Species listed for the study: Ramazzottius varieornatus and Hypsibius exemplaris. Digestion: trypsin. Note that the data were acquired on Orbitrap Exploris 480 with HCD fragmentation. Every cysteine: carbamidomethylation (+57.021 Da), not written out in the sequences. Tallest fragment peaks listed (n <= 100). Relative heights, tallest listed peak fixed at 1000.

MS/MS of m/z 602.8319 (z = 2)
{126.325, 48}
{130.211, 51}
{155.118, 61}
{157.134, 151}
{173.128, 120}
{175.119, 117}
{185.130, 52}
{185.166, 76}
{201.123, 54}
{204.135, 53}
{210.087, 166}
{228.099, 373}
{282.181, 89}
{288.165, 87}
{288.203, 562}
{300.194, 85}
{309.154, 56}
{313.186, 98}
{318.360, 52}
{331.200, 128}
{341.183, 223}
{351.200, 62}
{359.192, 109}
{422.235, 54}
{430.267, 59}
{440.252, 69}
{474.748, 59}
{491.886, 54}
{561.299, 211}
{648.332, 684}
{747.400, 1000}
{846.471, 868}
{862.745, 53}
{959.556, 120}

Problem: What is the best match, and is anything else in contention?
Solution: {"ASSIVVSGTDIR": 0.99}

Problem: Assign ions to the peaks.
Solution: 173.128: internal SI-28; 175.119: y1; 201.123: internal SI; 228.099: b3-18; 282.181: internal SIV-18; 288.203: y2; 300.194: internal SIV; 331.200: a4; 341.183: b4-18; 359.192: b4; 440.252: b5-18; 561.299: y5; 648.332: y6; 747.400: y7; 846.471: y8; 959.556: y9